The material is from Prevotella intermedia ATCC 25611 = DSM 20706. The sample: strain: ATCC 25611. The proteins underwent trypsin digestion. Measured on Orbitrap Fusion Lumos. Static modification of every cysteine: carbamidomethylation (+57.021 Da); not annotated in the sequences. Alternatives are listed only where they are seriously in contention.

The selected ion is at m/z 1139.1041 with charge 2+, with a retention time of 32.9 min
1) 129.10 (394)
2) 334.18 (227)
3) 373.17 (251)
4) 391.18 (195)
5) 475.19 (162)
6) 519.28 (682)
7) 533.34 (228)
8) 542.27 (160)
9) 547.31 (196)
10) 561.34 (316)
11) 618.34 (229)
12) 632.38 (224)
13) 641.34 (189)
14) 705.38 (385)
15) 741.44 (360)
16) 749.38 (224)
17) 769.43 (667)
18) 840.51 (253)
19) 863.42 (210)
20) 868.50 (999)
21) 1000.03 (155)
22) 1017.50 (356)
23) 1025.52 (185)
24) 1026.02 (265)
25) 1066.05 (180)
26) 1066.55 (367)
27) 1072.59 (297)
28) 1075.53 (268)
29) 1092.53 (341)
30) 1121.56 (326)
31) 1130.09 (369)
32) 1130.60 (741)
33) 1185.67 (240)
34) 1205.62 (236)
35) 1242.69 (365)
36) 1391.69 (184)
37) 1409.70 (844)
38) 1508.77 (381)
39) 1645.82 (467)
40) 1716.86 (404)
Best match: KVSFVAHVGFLGW[+15.9949]QSVKEDK
How sure: 0.75
Also possible: none of these (0.25)
Neutral mass: 2276.194 Da
Fragment matches:
129.10  y1-18
334.18  int VSF
373.17  y3-18
391.18  y3
475.19  int GW[+15.9949]QS
519.28  y4
533.34  a5
561.34  b5
618.34  y5
632.38  b6
705.38  y6
741.44  a7
769.43  b7
840.51  a8
868.50  b8
1000.03  b18-17^2
1017.50  y8-18
1025.52  y18^2
1026.02  y18^2 M+1
1066.05  b19^2
1066.55  y19-17^2
1072.59  b10
1092.53  y9
1130.09  precursor-18^2
1130.60  precursor-17^2
1185.67  b11
1205.62  y10
1242.69  b12
1391.69  y12-18
1409.70  y12
1508.77  y13
1645.82  y14
1716.86  y15